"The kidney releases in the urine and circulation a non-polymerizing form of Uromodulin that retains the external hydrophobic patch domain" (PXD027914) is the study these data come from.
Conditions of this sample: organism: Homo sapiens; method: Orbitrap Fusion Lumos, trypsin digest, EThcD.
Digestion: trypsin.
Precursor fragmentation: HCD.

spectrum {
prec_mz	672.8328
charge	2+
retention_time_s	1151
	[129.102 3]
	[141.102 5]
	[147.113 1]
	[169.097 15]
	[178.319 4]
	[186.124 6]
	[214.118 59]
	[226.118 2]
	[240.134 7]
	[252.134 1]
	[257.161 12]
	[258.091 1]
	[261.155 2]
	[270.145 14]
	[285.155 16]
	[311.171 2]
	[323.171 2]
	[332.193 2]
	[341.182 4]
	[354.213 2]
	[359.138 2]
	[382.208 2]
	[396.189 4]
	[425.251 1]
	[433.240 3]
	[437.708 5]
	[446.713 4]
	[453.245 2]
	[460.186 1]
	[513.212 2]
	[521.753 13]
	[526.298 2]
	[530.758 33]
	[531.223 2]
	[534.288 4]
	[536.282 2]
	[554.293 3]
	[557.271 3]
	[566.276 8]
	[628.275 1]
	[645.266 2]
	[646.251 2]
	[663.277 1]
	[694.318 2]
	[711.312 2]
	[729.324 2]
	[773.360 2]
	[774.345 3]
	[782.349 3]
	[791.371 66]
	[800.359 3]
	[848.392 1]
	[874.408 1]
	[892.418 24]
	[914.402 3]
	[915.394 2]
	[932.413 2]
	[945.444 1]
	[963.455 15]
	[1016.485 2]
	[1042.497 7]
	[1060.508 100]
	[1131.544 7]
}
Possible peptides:
- GGVAPATPC[Carbamidomethyl]TTANK (confident)
Chemical formula: C55H93N17O20S; Calculated monoisotopic mass: 1343.6503 Da; Matched intensity: 94%; Bonds covered: 11 of 13; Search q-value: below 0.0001; Order not shown by the fragments: G1-V3
Fragment ions: 129.102 y1-H2O, 141.102 internal-AP-CO, 147.113 y1, 169.097 internal-AP, 186.124 a3, 214.118 b3, 240.134 internal-APA, 252.134 internal-PAT-H2O, 257.161 a4, 258.091 internal-PC[Carbamidomethyl], 261.155 y2, 270.145 internal-PAT, 285.155 b4, 332.193 y3, 341.182 internal-APAT, 354.213 a5, 359.138 internal-TPC[Carbamidomethyl], 382.208 b5, 396.189 y7²⁺, 425.251 a6, 433.240 y4, 437.708 y8-H2O²⁺, 446.713 y8²⁺, 453.245 b6, 460.186 internal-TPC[Carbamidomethyl]T, 521.753 y10-H2O²⁺, 526.298 a7, 530.758 y10²⁺, 531.223 internal-PC[Carbamidomethyl]TTA, 534.288 y5, 536.282 b7-H2O, 554.293 b7, 557.271 y11-H2O²⁺, 566.276 y11²⁺, 628.275 internal-PATPC[Carbamidomethyl]T, 645.266 internal-PC[Carbamidomethyl]TTAN, 694.318 y6, 773.360 y7-H2O, 774.345 y7-NH3, 791.371 y7, 874.408 y8-H2O, 892.418 y8, 945.444 y9-H2O, 963.455 y9, 1042.497 y10-H2O, 1060.508 y10, 1131.544 y11